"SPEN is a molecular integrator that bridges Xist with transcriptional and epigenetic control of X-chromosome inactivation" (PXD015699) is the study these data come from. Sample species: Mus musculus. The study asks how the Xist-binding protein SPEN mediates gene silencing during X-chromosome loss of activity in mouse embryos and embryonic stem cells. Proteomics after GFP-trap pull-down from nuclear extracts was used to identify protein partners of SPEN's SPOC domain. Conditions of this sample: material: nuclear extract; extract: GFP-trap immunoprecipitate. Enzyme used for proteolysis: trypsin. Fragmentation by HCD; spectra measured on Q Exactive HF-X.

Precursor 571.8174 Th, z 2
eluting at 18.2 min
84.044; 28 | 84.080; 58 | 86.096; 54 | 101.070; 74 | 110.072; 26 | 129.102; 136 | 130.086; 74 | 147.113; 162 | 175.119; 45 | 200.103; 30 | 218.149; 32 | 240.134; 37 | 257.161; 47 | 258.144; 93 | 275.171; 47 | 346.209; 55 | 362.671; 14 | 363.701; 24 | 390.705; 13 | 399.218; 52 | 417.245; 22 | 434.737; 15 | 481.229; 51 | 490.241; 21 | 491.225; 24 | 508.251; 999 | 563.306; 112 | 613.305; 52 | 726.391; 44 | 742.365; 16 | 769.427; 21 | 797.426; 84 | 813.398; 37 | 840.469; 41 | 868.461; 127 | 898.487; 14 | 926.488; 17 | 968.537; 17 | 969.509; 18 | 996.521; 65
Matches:
  QRQAELAAQK	99%
Modifications: none | Backbone bonds with an ion: 5 of 9 | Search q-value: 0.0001 | From protein: Arginine and glutamate-rich protein 1 (Arglu1, Q3UL36) | Residues: 177-186
What each peak is:
m/z 147.113: y1
m/z 129.102: y1-18
m/z 868.461: b8
m/z 563.306: precursor-17^2
m/z 258.144: y2-17
m/z 797.426: b7
m/z 101.070: a1
m/z 130.086: y1-17
m/z 996.521: b9
m/z 84.080: immonium K-17
m/z 346.209: y3
m/z 86.096: immonium L/I
m/z 399.218: b7^2
m/z 613.305: b5
m/z 275.171: y2
m/z 257.161: y2-18
m/z 726.391: b6
m/z 840.469: a8
m/z 200.103: internal QA
m/z 84.044: immonium E-18
m/z 363.701: b6^2
m/z 417.245: y4
m/z 769.427: a7
m/z 434.737: b8^2
m/z 390.705: b7-17^2